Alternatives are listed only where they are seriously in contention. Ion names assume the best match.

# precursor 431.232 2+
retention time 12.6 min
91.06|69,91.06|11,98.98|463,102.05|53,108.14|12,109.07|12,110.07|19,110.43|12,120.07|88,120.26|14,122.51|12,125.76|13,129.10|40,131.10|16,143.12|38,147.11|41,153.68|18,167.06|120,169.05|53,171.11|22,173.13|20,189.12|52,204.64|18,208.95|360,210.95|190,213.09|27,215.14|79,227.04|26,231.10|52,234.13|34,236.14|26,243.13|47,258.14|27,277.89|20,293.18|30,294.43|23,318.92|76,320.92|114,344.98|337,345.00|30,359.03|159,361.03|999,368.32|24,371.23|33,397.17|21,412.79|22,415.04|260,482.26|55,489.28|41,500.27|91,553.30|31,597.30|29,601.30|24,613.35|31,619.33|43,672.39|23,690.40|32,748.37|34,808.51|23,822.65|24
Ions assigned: y1 at 120.07, y5 at 619.33, y6 at 748.37, b2 at 243.13, b3 at 371.23, b4 at 500.27, b5 at 613.35, y1-H2O at 102.05, y2-H2O at 231.10, b4-H2O at 482.26, a2 at 215.14
What it could be:
1. LEKEIET (90%)
PTMs: none; Theoretical neutral mass: 860.4491 Da; Explained intensity: 13%; Bond coverage: 6 of 6; Termini: one end was not made by the enzyme; Order not fixed by the main ion series: none

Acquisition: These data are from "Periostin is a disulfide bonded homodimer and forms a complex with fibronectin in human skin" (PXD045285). The sample comes from Homo sapiens. Sample details: material: dermal fibroblasts; fraction: gel band 1; extract: silver-stained gel band, in-gel tryptic digest. Protease: trypsin. For these measurements the instrument was Orbitrap Eclipse and fragmentation was done by HCD.